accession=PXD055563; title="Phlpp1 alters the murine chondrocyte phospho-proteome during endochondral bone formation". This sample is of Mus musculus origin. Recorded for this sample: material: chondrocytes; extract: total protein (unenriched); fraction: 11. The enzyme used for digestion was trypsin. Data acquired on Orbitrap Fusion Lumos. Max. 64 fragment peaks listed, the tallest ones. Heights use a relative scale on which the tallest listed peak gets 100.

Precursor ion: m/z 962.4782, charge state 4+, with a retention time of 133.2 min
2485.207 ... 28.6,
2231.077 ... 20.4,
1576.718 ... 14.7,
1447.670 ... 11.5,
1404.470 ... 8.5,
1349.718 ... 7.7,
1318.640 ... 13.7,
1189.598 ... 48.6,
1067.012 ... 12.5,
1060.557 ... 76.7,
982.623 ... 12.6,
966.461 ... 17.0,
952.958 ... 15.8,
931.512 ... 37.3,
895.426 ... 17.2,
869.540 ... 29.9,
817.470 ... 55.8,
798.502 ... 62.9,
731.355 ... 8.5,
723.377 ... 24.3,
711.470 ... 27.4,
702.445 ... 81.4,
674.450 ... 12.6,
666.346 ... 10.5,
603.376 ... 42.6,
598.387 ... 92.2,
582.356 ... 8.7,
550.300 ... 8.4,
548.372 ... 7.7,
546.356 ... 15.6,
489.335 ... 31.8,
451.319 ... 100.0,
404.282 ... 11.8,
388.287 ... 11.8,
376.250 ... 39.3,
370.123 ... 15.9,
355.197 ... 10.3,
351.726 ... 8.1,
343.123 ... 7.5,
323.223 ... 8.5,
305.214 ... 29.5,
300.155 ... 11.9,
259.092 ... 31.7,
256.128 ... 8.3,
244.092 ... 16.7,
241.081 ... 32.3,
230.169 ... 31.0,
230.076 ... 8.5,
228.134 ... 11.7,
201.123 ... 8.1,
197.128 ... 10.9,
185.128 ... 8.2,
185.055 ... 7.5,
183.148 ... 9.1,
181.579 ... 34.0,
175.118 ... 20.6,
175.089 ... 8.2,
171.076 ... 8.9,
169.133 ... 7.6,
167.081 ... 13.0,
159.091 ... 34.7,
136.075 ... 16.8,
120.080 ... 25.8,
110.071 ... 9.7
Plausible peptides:
* (+304.21)-ALGGVDNEEEEELGDEAMMALDQNLASLFK(+304.21) - very strong
Matched intensity: 67%; Cleavages seen: 18 of 29; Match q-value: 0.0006; Source protein: Myb-binding protein 1A (Mybbp1a, Q7TPV4); Residues: 768-797; Taxon: Mus musculus; Observed mass: 3845.884 Da; Specificity: one end was not made by the enzyme; Order not fixed by the main ion series: L13-N24
Assigned peaks:
y1 451.319
y2 598.387
y3 711.470
y4 798.502
y5 869.540
y6 982.623
b1 376.250
b2 489.335
b3 546.356
b4 603.376
b5 702.445
b6 817.470
b7 931.512
b8 1060.557
b9 1189.598
b10 1318.640
b11 1447.670
b12 1576.718
a5 674.450
internal-AL 185.128
internal-SL 201.123
internal-NL 228.134
internal-DN 230.076
internal-EE-18 241.081
internal-NE 244.092
internal-EE 259.092
internal-ELG 300.155
imm. F 120.080
intact tag 305.214